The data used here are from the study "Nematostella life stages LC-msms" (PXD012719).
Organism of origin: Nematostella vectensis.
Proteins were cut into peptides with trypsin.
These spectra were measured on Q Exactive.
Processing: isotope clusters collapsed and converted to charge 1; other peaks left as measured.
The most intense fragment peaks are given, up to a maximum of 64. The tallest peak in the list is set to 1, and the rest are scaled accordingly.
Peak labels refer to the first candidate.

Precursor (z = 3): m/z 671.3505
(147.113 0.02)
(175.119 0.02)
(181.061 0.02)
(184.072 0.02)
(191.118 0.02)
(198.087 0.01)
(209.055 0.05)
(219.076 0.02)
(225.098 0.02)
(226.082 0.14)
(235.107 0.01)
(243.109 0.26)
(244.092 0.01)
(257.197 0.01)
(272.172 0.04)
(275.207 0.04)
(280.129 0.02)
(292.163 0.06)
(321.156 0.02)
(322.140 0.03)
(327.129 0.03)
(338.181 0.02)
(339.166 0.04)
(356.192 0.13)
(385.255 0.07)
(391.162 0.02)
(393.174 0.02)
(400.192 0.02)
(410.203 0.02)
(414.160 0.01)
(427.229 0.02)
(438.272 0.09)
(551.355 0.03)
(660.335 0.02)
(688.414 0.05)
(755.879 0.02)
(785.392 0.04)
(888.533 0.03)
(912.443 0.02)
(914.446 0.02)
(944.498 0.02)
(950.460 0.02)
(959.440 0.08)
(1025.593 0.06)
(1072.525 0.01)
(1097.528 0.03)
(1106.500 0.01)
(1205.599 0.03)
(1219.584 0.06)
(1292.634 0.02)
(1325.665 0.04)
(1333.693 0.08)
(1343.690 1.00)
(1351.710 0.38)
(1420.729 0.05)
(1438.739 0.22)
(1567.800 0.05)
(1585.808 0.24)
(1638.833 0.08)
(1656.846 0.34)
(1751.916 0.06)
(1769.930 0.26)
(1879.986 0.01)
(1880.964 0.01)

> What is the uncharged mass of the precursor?
A neutral mass of 2011.030 Da follows from (m/z − 1.00728) × 3.

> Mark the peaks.
1351.71 [y11] | 1656.85 [y14] | 243.11 [b2] | 1769.93 [y15] | 1585.81 [y13] | 1438.74 [y12] | 226.08 [b2-NH3] | 356.19 [b3] | 438.27 [y3] | 1638.83 [y14-H2O] | 1333.69 [y11-H2O] | 292.16 [int YK] | 1025.59 [y8] | 1751.92 [y15-H2O] | 1420.73 [y12-H2O] | 1567.80 [y13-H2O] | 688.41 [y5] | 275.21 [y2] | 339.17 [b3-NH3] | 327.13 [int PND] | 551.36 [y4] | 888.53 [y7] | 147.11 [y1] | 427.23 [b4] | 338.18 [b3-H2O] | 225.10 [b2-H2O] | 410.20 [b4-NH3] | 235.11 [int FS] | 414.16 [int SPND] | 1879.99 [y16-H2O] | 257.20 [y2-H2O] | 1880.96 [y16-NH3] | 1106.50 [b10-H2O]

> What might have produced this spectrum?
  NQLAFSPNDHTVHIYKK (prob. 0.99)

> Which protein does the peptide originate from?
Actin-related protein 2/3 complex subunit (NEMVEDRAFT_v1g236117, A7SZA7), residues 24 to 40.

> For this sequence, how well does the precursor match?
Compared with the calculated m/z (671.3498), the error amounts to +1.0 ppm.